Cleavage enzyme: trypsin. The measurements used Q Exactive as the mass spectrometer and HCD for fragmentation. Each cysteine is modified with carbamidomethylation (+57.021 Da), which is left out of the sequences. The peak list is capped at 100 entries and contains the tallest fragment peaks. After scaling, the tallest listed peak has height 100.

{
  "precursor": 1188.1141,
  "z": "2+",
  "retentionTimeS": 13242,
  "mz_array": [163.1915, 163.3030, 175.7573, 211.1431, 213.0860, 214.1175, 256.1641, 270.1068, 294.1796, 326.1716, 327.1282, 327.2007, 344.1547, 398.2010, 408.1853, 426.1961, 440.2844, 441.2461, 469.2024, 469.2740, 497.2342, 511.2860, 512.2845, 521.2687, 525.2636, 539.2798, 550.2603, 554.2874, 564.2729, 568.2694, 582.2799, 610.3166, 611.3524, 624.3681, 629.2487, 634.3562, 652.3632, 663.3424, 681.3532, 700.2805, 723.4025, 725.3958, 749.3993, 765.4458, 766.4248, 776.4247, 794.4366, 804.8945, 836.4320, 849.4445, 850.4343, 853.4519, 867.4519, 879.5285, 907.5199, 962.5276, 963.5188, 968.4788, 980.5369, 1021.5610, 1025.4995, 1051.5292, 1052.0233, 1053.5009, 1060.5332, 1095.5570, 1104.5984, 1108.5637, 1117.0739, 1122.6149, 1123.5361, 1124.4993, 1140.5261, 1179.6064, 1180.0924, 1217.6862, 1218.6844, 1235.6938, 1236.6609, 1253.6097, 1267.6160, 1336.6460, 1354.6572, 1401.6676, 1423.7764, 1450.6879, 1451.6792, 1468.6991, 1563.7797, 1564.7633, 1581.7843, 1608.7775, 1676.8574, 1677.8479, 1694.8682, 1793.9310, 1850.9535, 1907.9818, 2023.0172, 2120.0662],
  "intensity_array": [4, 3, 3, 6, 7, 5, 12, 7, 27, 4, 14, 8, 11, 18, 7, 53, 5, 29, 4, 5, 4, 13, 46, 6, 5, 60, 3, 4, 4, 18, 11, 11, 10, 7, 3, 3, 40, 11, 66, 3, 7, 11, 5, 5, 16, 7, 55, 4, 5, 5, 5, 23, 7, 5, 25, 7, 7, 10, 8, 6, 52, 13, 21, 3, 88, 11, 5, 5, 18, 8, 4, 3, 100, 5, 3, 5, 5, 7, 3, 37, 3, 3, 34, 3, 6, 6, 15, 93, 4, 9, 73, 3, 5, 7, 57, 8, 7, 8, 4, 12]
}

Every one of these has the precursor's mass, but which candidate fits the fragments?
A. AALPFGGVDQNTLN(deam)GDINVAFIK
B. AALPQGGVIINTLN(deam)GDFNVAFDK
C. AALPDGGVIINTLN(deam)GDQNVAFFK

Answer: C
Matched b and y ions: 5 for A, 5 for B and 30 for C.

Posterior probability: 0.99
Fragment annotation:
int LP	211.1431
int PD	213.0860
int NV	214.1175
b3	256.1641
int PDG	270.1068
y2	294.1796
int LPD	326.1716
int PDGG	327.1282
int GGVI	327.2007
int PDGGV	426.1961
int VIIN	440.2844
y3	441.2461
y4	512.2845
b6	525.2636
int PDGGVI	539.2798
a7	554.2874
b7-H2O	564.2729
b7	582.2799
y5	611.3524
b8-H2O	663.3424
b8	681.3532
y6	725.3958
b9-H2O	776.4247
b9	794.4366
y7-NH3	836.4320
y7	853.4519
a10	879.5285
b10	907.5199
y8	968.4788
b11	1021.5610
y9	1025.4995
y20-H2O^2	1051.5292
y20-NH3^2	1052.0233
y20^2	1060.5332
b12-H2O	1104.5984
y21-NH3^2	1108.5637
y21^2	1117.0739
b12	1122.6149
y10	1140.5261
prec-NH3^2	1179.6064
b13-H2O	1217.6862
b13-H2O 13C	1218.6844
b13	1235.6938
y11	1253.6097
y12-H2O	1336.6460
y12	1354.6572
y13-H2O	1450.6879
y13-NH3	1451.6792
y13	1468.6991
y14-H2O	1563.7797
y14-NH3	1564.7633
y14	1581.7843
y15-H2O	1676.8574
y15-NH3	1677.8479
y15	1694.8682
y16	1793.9310
y17	1850.9535
y18	1907.9818
y19	2023.0172
y20	2120.0662